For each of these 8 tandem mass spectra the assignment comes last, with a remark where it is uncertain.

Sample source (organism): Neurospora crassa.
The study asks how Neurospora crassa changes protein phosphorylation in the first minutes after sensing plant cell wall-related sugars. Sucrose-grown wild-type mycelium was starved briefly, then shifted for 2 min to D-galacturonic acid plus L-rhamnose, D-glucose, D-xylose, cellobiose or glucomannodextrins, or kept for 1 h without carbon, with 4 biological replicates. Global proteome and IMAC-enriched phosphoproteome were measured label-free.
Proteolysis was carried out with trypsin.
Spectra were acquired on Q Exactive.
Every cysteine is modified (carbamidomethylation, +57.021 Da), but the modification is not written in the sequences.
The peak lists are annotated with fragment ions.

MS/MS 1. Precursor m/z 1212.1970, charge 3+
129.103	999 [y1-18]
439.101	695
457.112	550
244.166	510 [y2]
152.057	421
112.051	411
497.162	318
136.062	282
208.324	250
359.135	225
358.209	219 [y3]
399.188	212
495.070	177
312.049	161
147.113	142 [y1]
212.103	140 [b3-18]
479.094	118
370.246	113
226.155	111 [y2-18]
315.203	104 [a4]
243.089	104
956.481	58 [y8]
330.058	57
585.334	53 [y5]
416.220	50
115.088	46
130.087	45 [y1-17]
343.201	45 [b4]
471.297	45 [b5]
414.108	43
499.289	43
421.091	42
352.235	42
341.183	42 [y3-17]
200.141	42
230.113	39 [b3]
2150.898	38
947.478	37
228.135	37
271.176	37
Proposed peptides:
  ATGLKPSNGSANNLDNNGQNDGS(+79.97)EGGQDQQNLNPK picked at isotope +1 (prob. 0.30)
  ATGLKPS(+79.97)NGSANNLDNNGQNDGSEGGQDQQNLNPK picked at isotope +1 (prob. 0.10)
  ATGLKPSNGS(+79.97)ANNLDNNGQNDGSEGGQDQQNLNPK picked at isotope +1 (prob. 0.10)
Localization is not certain.

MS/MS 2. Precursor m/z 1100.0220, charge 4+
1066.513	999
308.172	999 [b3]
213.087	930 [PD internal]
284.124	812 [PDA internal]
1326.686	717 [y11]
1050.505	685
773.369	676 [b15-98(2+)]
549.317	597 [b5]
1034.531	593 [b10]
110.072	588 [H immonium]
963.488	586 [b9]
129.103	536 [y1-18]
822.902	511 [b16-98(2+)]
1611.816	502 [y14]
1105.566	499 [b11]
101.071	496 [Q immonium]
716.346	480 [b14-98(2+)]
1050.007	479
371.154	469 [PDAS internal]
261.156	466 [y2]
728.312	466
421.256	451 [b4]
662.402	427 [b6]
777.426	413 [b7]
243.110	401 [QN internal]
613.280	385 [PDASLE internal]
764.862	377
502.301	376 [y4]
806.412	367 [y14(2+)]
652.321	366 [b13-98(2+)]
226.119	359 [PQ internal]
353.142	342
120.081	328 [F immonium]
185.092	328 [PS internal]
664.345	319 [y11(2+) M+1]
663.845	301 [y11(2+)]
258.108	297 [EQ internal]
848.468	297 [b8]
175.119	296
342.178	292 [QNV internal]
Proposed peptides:
  LGHLQLDADAAS(+79.97)EQNVLPDASLEDTTPSTPQFSHLDQLNK picked at isotope +1 (prob. 0.90)
Bonds covered: 13 of 39 | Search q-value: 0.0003

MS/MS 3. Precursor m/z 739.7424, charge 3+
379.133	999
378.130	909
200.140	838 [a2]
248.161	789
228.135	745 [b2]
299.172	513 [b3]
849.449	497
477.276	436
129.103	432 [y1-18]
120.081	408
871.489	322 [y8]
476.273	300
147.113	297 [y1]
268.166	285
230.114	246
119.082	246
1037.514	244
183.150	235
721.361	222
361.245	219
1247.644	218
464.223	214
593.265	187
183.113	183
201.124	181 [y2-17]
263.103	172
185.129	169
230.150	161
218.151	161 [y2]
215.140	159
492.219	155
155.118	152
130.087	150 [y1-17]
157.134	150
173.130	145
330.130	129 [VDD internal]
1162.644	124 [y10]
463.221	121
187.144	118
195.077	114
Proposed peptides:
  NLAILTVDDVYKPDKALEAK picked at isotope +1 (prob. 0.90)
Bonds covered: 6 of 19 | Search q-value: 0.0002

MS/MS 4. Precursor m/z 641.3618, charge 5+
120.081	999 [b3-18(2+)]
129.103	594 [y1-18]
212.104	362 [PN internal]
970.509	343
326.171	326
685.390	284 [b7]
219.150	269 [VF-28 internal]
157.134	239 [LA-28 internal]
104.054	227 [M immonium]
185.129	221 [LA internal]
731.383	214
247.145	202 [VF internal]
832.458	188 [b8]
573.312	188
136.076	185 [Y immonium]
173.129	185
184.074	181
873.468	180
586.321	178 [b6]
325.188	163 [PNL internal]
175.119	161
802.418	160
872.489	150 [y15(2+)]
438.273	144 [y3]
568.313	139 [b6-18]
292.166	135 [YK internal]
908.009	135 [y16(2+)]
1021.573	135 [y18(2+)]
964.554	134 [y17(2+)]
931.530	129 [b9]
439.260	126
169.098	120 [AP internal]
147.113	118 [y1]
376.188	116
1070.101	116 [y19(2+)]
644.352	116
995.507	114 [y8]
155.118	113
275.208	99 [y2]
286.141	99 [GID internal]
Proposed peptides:
  KAGIDTVFVMPNLAPRPVVTVDEALEYKK picked at isotope +2 (prob. 0.90)
Bonds covered: 13 of 28 | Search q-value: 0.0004

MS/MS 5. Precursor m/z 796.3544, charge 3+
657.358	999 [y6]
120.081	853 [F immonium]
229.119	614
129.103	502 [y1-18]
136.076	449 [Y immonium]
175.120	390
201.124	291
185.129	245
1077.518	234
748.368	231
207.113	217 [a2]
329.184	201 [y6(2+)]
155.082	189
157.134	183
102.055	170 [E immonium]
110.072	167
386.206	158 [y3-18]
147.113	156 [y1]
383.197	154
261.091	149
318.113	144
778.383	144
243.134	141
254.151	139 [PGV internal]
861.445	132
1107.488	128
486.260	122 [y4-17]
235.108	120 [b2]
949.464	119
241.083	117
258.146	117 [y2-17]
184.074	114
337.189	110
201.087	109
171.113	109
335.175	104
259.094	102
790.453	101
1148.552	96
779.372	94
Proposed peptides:
  AYPTSFN(+0.98)GEEEEDFIPGVEQK (prob. 0.60)

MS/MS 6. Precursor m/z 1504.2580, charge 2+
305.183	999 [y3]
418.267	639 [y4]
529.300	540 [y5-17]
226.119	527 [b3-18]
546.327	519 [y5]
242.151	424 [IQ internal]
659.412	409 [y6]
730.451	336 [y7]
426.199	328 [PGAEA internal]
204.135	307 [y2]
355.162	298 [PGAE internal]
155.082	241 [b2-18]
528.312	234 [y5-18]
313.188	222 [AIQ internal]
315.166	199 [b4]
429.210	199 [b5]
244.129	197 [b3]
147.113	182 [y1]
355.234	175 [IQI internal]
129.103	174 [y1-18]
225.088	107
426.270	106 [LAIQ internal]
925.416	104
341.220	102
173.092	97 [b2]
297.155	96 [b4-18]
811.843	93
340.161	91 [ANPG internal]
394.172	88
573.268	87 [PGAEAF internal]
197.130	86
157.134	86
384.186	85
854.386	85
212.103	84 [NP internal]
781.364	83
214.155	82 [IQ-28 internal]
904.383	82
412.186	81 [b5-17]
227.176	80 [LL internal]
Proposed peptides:
  ATAANPGAEAFAHNYAYSDAGLLAIQITGK picked at isotope +1 (prob. 0.85)
Bonds covered: 11 of 29 | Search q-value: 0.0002

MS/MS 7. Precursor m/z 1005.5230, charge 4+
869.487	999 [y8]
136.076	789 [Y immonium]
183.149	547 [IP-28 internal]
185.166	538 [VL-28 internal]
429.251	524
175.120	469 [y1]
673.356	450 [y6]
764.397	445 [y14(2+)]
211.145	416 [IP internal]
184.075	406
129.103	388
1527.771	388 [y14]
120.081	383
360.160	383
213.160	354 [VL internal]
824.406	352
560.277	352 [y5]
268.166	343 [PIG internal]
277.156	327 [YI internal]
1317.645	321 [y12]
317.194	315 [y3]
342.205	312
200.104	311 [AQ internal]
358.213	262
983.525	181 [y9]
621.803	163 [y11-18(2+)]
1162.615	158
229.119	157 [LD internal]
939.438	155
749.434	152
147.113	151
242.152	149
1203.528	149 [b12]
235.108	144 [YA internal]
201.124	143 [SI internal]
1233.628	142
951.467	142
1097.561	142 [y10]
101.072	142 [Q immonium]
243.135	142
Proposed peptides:
  SVGNYIADPDGNVLLDVYAQIASIPIGYNNPVLQDAAR picked at isotope +3 (prob. 0.85)
Bonds covered: 10 of 37 | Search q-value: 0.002

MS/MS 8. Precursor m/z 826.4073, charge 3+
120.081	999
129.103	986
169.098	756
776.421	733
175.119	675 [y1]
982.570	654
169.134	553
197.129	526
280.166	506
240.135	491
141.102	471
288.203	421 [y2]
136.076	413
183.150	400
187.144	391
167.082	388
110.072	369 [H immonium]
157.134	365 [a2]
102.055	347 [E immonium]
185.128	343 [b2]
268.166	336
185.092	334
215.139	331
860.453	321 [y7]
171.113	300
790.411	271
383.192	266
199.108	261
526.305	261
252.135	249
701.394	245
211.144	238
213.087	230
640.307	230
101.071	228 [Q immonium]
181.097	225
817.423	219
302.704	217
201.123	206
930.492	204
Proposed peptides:
  LAVS(+79.97)PLSSHGGDSAQKNEISELR picked at isotope +2 (prob. 0.25)